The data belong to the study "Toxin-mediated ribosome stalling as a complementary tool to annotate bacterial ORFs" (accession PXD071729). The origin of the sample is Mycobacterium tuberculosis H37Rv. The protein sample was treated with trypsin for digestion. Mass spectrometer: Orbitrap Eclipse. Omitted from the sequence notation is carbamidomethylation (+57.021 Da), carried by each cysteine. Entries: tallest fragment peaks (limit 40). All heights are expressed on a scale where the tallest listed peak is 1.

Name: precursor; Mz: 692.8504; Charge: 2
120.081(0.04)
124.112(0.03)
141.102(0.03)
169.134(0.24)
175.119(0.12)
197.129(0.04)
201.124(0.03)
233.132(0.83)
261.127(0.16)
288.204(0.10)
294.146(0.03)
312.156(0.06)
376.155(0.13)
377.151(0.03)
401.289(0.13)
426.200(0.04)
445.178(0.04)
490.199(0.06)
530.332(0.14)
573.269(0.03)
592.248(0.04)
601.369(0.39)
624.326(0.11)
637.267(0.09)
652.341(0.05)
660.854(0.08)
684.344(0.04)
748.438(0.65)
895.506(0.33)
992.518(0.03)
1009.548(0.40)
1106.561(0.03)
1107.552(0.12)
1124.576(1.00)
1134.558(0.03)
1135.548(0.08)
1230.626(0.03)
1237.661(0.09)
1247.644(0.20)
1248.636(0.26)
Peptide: M(ox)IDNFFAEILR
Est. probability: 0.99
PTMs: oxidation on M1
Elemental formula: C63H97N15O18S
Precursor mass error: +0.4 ppm
Intensity explained: 81%
Bonds covered: 10 of 10
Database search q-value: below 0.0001
Organism: Mycobacterium tuberculosis
Order taken from the database: none
Peak labels: 120.081: immonium F, 175.119: y1, 197.129: b2-CH4SO, 233.132: a2, 261.127: b2, 288.204: y2, 312.156: b3-CH4SO, 376.155: b3, 401.289: y3, 426.200: b4-CH4SO, 490.199: b4, 530.332: y4, 573.269: b5-CH4SO, 601.369: y5, 637.267: b5, 660.854: prec-CH4SO++, 684.344: prec-NH3++, 748.438: y6, 895.506: y7, 992.518: y8-NH3, 1009.548: y8, 1106.561: y9-H2O, 1107.552: y9-NH3, 1124.576: y9, 1237.661: y10